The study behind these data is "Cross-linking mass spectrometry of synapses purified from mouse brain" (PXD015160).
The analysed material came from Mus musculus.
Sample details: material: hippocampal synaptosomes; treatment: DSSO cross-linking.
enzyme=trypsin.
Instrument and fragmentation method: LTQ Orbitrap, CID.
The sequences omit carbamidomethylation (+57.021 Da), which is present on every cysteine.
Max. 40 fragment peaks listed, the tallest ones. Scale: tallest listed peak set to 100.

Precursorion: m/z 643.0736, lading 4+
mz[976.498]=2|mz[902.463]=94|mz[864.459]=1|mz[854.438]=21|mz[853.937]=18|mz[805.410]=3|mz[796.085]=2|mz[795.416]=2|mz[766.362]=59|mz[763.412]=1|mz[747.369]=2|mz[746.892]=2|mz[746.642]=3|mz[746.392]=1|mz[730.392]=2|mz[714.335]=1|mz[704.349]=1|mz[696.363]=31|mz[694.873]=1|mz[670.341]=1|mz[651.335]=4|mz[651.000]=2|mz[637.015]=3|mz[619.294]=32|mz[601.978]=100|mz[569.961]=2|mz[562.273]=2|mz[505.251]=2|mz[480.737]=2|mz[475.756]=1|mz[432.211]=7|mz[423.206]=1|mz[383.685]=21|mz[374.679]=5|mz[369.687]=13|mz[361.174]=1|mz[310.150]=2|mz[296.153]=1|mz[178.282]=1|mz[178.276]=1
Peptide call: RGSGFGGFPPPFLLDSCPSPAHIR (probable, 90%)
Modified residues: only the fixed ones; Elemental formula: C117H173N33O31S; Monoisotopic mass: 2568.2696 Da; Bonds covered: 6 of 23; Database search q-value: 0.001; Neutral mass: 2568.265 Da
Assignments:
601.978	y16^3
902.463	y16^2
766.362	b8
619.294	b7
383.685	b8^2
854.438	y15^2 M+1
853.937	y15^2
432.211	b9^2
374.679	b8-H2O^2
651.335	y17^3 M+1
805.410	y14^2
651.000	y17^3
562.273	b6
310.150	b7^2
505.251	b5
480.737	b10^2
423.206	b9-H2O^2